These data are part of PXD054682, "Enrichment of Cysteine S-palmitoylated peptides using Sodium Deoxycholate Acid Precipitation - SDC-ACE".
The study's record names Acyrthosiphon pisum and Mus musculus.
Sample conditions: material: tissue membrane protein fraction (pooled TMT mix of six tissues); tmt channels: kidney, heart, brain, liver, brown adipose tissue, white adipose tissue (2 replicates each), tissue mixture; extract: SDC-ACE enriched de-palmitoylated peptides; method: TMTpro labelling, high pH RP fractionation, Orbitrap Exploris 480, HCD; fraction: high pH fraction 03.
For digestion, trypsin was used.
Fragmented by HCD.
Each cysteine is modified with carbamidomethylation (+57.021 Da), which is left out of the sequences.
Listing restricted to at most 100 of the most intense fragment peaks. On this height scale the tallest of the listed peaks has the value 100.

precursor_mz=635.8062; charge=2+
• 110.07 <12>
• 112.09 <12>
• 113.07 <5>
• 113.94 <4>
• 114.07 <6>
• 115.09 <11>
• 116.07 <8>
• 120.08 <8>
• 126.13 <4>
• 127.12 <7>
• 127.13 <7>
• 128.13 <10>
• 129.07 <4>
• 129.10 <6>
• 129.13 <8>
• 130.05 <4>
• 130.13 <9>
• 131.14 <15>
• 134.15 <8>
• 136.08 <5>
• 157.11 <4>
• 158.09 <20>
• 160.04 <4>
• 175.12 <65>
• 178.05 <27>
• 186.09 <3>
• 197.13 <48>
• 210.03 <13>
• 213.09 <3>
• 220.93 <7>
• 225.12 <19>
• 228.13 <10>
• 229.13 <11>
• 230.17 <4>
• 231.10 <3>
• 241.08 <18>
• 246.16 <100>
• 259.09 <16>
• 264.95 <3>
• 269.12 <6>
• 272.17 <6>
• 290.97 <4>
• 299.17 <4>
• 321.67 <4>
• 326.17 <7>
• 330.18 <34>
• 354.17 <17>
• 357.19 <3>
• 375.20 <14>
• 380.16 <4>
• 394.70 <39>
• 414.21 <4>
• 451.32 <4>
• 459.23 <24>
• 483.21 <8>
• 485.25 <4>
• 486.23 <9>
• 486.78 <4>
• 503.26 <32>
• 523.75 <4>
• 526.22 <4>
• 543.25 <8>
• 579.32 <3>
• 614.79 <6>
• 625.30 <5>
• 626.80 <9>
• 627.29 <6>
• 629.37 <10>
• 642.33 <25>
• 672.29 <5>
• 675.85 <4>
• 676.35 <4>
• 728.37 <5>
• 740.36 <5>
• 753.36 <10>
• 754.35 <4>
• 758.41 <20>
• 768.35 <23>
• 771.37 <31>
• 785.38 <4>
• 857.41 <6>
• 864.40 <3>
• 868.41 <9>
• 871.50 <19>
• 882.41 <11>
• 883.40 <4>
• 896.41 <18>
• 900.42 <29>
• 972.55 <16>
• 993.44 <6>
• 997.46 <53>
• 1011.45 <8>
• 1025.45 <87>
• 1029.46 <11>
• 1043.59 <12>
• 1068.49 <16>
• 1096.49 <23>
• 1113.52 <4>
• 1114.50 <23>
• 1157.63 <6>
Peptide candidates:
1. [Gln->pyro-Glu]-QLEEERQEAR (very high)
Theoretical neutral mass: 1269.5949 Da
Error: +2.3 ppm
Bonds covered: 8 of 9
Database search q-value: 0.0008
Protein match: Trafficking protein particle complex subunit 9 (Trappc9, Q3U0M1)
Location: 965-974
Precursor neutral mass: 1269.598 Da
Order not fixed by the main ion series: Q1-L2
Annotated peaks: y1 175.12 | y2 246.16 | y3 375.20 | y4 503.26 | y5(2+) 330.18 | y6(2+) 394.70 | y7(2+) 459.23 | y8(2+) 523.75 | b2 225.12 | b3 354.17 | b4 483.21 | b6 768.35 | b7 896.41 | b8 1025.45 | b9 1096.49 | y1-18 157.11 | y1-17 158.09 | y2-17 229.13 | y3-18 357.19 | y4-18 485.25 | y4-17 486.23 | y5-17 642.33 | y5-17(2+) 321.67 | y6-17 771.37 | y7-17 900.42 | y8-17 1029.46 | a2 197.13 | a3 326.17 | a6 740.36 | a7 868.41 | a8 997.46 | a9 1068.49 | precursor-18(2+) 626.80 | precursor-17(2+) 627.29 | internal EE-28 231.10 | internal EE-18 241.08 | internal EE 259.09 | internal ERQ 414.21 | internal EERQ 543.25 | imm R-17 112.09
Probably co-isolated: INATLETKQPR, 2+, precursor 635.86. Ions: b2 228.13 | y2 272.17 | b3 299.17 | y5 629.37 | y6 758.41 | y7 871.50 | y8 972.55 | y9 1043.59 | y10 1157.63